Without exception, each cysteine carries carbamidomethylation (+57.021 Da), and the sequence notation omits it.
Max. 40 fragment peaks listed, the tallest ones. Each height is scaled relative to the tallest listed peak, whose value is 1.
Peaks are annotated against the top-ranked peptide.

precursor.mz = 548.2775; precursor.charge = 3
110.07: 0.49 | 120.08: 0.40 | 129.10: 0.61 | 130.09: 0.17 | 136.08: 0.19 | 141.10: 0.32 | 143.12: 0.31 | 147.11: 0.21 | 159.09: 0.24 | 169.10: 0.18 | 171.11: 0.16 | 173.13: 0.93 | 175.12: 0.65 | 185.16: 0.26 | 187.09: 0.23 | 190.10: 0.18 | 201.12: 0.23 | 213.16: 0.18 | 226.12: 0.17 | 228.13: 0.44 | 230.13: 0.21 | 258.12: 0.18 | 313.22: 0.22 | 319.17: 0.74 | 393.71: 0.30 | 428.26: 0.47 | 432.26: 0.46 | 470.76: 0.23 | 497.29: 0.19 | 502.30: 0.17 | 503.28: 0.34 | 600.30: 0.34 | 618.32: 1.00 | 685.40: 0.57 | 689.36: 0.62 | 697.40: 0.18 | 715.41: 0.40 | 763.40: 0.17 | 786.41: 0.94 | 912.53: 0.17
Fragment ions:
175.12	y1
432.26	y4
618.32	y6
689.36	y7
786.41	y8
393.71	y8++
258.12	b2
230.13	a2
226.12	int. PAG
159.09	imm. W
Proposed peptide: AWKENLDPAGESGIR (0.90)
Chemical formula: C71H111N21O24
Intensity explained: 33%
Cleavages seen: 6 of 14
Protein match: AhpC/TSA family protein (NCU06880, Q7S3H3)
Protein positions: 120-134
Precursor neutral mass: 1641.811 Da

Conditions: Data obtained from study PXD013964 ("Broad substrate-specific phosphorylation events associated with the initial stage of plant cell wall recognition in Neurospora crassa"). Sample organism: Neurospora crassa. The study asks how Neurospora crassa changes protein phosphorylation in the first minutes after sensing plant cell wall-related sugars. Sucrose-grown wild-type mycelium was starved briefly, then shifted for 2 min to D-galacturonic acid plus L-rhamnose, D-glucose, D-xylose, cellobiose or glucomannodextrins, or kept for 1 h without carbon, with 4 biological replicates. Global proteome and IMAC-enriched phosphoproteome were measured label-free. The sample was digested using trypsin. Instrument for these spectra: Q Exactive.